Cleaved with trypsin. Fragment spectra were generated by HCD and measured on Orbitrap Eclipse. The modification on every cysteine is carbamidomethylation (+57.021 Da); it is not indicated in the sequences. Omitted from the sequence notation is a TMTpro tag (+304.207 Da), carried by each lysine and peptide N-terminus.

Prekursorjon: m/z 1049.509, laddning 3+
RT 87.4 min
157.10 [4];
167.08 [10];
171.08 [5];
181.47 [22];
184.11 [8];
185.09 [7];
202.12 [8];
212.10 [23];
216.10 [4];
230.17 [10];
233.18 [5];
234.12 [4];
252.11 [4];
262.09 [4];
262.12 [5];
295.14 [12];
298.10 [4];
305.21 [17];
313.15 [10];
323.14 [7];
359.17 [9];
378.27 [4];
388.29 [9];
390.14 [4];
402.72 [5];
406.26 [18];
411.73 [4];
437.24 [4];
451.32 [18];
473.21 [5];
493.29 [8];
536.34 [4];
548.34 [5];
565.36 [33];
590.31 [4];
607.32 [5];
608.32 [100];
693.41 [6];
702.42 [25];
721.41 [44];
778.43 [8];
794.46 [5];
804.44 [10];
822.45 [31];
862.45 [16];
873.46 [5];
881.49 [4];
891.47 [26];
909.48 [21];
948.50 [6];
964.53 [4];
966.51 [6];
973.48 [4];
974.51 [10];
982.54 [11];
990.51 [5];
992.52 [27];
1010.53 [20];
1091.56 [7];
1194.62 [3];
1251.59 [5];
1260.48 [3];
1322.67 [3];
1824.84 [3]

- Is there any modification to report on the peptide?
  No modification to report.

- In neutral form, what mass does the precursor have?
  Taking the proton mass 1.00728 off the m/z and then multiplying by 3 gives 3145.505 Da.

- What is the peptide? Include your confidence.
  TSDLTSTPSQPNFNTCTQCHNK 99%

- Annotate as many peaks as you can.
  y1 451.32, y2 565.36, y3 702.42, y4 862.45, y5 990.51, y6 1091.56, y7 1251.59, y12 1824.84, b1 406.26, b2 493.29, b3 608.32, b4 721.41, b5 822.45, b6 909.48, b7 1010.53, b9 1194.62, b10 1322.67, y2-NH3 548.34, y5-NH3 973.48, b3-H2O 590.31, b5-H2O 804.44, b6-H2O 891.47, b7-H2O 992.52, a1 378.27, a4 693.41, a5 794.46, a6 881.49, a7 982.54, internal-PS-CO 157.10, internal-PS-H2O 167.08, internal-PN-CO 184.11, internal-PS 185.09, internal-PN 212.10, internal-SQ 216.10, internal-NF-CO 234.12, internal-HN 252.11, internal-TC 262.09, internal-NF 262.12, internal-PSQ-H2O 295.14, internal-CH 298.10, internal-PSQ 313.15, internal-PNF 359.17, internal-CTQ 390.14, internal-PNFN 473.21, whole tag 305.21

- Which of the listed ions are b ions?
  b1, b2, b3, b4, b5, b6, b7, b9 and b10.

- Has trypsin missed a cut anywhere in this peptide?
  No missed sites.

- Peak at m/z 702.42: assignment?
  The identity of the m/z 702.42 peak is y3: the last 3 residues (HNK), charge 1+.